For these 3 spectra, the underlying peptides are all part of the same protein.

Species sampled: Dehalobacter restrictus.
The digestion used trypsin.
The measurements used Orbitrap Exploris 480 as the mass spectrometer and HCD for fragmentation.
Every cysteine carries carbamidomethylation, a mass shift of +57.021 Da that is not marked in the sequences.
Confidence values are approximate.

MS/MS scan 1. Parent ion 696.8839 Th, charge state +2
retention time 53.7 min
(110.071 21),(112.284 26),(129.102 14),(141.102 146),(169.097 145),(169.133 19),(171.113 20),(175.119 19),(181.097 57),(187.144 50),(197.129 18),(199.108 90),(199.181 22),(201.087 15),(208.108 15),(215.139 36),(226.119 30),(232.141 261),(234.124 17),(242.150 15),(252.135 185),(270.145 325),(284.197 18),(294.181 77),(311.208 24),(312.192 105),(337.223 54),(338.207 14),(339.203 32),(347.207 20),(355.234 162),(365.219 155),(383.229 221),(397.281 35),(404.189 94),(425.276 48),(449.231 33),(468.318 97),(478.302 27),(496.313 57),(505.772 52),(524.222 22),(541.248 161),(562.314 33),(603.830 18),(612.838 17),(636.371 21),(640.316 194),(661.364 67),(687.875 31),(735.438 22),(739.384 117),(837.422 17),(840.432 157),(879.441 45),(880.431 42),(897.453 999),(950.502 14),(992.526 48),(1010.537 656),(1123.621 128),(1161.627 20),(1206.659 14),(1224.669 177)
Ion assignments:
175.119,y(1) +R
232.141,y(2) +G
404.189,y(4) +GD
541.248,y(5) +H
640.316,y(6) +V
739.384,y(7) +V
840.432,y(8) +T
897.453,y(9) +G
449.231,y(9)^2+
1010.537,y(10) +I
505.772,y(10)^2+
1123.621,y(11) +I
562.314,y(11)^2+
1224.669,y(12) +T
612.838,y(12)^2+
661.364,y(13)^2+ +P
169.097,b(2) +AP
270.145,b(3) +T
383.229,b(4) +I
496.313,b(5) +I
1161.627,b(12)
524.222,y(5)-NH3
879.441,y(9)-H2O
880.431,y(9)-NH3
992.526,y(10)-H2O
1206.659,y(12)-H2O
603.830,y(12)-H2O^2+
252.135,b(3)-H2O
365.219,b(4)-H2O
478.302,b(5)-H2O
636.371,b(7)-H2O
735.438,b(8)-H2O
141.102,a(2)
242.150,a(3)
355.234,a(4)
468.318,a(5)
687.875,prec-H2O^2+
171.113,IG internal
181.097,PT-H2O internal
187.144,TI-CO internal
197.129,TI-H2O internal
199.108,PT internal
215.139,TI internal
284.197,IIG internal
294.181,PTI-H2O internal
312.192,PTI internal
425.276,PTII internal
110.071,imm H
Best candidate: APTIIGTVVHGDGR
How sure: firm

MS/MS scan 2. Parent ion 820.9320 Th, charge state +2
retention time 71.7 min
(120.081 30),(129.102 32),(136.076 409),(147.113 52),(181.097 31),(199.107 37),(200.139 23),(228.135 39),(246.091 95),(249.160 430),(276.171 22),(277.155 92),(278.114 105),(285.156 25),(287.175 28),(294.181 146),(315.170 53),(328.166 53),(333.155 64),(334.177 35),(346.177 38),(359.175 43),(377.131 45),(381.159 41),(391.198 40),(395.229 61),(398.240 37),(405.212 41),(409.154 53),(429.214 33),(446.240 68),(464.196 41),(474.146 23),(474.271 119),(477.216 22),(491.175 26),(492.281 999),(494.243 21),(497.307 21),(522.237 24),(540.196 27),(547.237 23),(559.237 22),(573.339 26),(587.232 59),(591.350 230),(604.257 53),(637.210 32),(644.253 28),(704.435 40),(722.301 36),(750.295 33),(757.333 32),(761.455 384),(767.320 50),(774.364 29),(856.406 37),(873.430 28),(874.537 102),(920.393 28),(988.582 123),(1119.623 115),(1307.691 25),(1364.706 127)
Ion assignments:
147.113,y(1) +K
294.181,y(2) +F
395.229,y(3) +T
492.281,y(4) +P
591.350,y(5) +V
704.435,y(6) +I
761.455,y(7) +G
874.537,y(8) +I
988.582,y(9) +N
1119.623,y(10) +M
1307.691,y(12) +GM
1364.706,y(13) +G
277.155,b(2) +IY
334.177,b(3) +G
391.198,b(4) +G
522.237,b(5) +M
767.320,b(7) +MN
129.102,y(1)-H2O
276.171,y(2)-H2O
474.271,y(4)-H2O
573.339,y(5)-H2O
750.295,b(7)-NH3
920.393,b(9)-NH3
249.160,a(2)
494.243,a(5)
181.097,PT-H2O internal
199.107,PT internal
200.139,NI-CO internal
228.135,NI internal
246.091,MN internal
278.114,YGG internal
285.156,NIG internal
328.166,PTF-H2O internal
346.177,PTF internal
359.175,MNI internal
377.131,MMN internal
398.240,NIGI internal
409.154,YGGM internal
120.081,imm F
136.076,imm Y
Best candidate: IYGGMMNIGIVPTFK
How sure: firm

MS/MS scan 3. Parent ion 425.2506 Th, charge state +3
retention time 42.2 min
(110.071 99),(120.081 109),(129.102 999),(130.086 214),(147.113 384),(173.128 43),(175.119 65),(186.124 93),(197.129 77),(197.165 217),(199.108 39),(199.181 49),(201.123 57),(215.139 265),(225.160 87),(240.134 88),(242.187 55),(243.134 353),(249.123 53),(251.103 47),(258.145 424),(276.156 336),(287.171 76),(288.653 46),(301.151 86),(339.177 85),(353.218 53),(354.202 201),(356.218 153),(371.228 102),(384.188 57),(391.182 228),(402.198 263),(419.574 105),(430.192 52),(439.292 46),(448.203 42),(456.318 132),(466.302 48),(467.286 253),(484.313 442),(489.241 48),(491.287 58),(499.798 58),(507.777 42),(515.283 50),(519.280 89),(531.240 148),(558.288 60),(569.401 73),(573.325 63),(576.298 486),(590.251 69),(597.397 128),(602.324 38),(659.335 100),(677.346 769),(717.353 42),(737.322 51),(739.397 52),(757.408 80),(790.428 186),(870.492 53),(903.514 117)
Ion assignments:
147.113,y(1) +K
276.156,y(2) +E
391.182,y(3) +D
519.280,y(4) +K
576.298,y(5) +G
288.653,y(5)^2+
677.346,y(6) +T
339.177,y(6)^2+
790.428,y(7) +I
903.514,y(8) +L
573.325,y(10)^2+ +LE
242.187,b(2) +KL
371.228,b(3) +E
484.313,b(4) +L
597.397,b(5) +I
499.798,b(9)^2+
129.102,y(1)-H2O
130.086,y(1)-NH3
258.145,y(2)-H2O
558.288,y(5)-H2O
659.335,y(6)-H2O
507.777,y(9)-H2O^2+
225.160,b(2)-NH3
353.218,b(3)-H2O
354.202,b(3)-NH3
466.302,b(4)-H2O
467.286,b(4)-NH3
491.287,b(9)-NH3^2+
456.318,a(4)
569.401,a(5)
419.574,prec-NH3^3+
186.124,GK internal
197.129,IT-H2O internal
215.139,IT internal
243.134,LE internal
287.171,TGK internal
301.151,GKD internal
356.218,LEL internal
402.198,TGKD internal
430.192,GKDE internal
Best candidate: KLELITGKDEK
How sure: firm

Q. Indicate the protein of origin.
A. Riboflavin biosynthesis protein (GQ588_05930, A0A857DHP4).

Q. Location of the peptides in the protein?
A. KLELITGKDEK (65-75), APTIIGTVVHGDGR (184-197), IYGGMMNIGIVPTFK (232-246).

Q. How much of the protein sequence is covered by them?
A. Coverage 13% (40/314 residues).